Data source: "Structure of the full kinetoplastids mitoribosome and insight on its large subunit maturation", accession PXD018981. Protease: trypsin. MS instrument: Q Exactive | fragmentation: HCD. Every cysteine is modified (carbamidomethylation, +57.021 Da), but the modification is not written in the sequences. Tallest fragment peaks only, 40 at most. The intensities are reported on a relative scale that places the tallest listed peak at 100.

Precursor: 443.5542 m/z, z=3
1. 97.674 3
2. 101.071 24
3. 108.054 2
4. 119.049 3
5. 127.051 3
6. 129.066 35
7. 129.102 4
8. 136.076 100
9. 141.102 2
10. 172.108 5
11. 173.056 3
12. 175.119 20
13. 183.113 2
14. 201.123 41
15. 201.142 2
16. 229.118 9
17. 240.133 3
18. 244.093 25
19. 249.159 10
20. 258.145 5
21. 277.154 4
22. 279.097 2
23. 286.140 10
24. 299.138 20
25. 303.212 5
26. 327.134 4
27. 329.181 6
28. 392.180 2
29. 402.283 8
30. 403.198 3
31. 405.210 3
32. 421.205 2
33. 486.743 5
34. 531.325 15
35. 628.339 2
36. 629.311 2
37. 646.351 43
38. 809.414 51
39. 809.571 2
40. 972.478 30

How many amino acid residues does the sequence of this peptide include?
11 amino acid residues.

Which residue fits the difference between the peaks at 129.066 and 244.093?
Observed difference: 115.027. Matching residue: aspartate (D). Residue mass: 115.027.

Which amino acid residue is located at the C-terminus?
Residue: arginine (R).

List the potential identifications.
#1 AGDIYYDEVKR - almost certain

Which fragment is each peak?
[(101.071, "a2"), (129.066, "b2"), (136.076, "immonium Y"), (173.056, "int(GD)"), (175.119, "y1"), (201.123, "int(DI-CO)"), (229.118, "int(DI)"), (244.093, "b3"), (249.159, "int(IY-CO)"), (277.154, "int(IY)"), (279.097, "int(YD)"), (286.140, "int(GDI)"), (299.138, "int(YY-CO)"), (303.212, "y2"), (327.134, "int(YY)"), (392.180, "int(DIY)"), (402.283, "y3"), (405.210, "y6++"), (486.743, "y7++"), (531.325, "y4"), (628.339, "y5-H2O"), (629.311, "y10++"), (646.351, "y5"), (809.414, "y6"), (972.478, "y7")]

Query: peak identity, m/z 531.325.
m/z 531.325 represents y4, namely the last 4 residues (EVKR), charge 1+.

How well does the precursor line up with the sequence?
That is an error of 0.0 ppm, since the calculated m/z is 443.5542.

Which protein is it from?
Pentacotripeptide-repeat region of PRORP domain-containing protein (LtaPh_2904451, A0A640KL19, Leishmania tarentolae), residues 467 to 477.